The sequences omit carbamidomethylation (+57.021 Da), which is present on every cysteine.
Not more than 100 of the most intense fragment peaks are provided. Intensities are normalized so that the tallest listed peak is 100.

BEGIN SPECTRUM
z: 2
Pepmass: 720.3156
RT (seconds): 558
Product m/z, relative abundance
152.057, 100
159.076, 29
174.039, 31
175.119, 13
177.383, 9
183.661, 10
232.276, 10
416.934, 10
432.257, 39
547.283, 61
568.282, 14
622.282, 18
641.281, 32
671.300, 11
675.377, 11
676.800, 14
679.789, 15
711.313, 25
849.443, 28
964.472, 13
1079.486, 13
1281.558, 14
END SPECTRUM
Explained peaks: b2 at 159.076 | y1 at 175.119 | y4 at 432.257 | y5 at 547.283 | y12 2+ at 641.281 | y6 at 675.377 | y13 2+ at 676.800 | precursor-H2O 2+ at 711.313 | y8 at 849.443 | y9 at 964.472 | y12 at 1281.558
Rank 1: SASDDDSSKDGTVR
P(correct): 99%
Calculated monoisotopic mass: 1438.6172 Da; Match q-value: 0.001; Protein: Neurofilament protein (NF220, Q25388); Residues: 475-488; Stretches of unproven order: S3-D5, G11-V13

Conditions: The study covers Homo sapiens and Doryteuthis pealeii. Digestion: trypsin. Instrument: Orbitrap Exploris 480, HCD.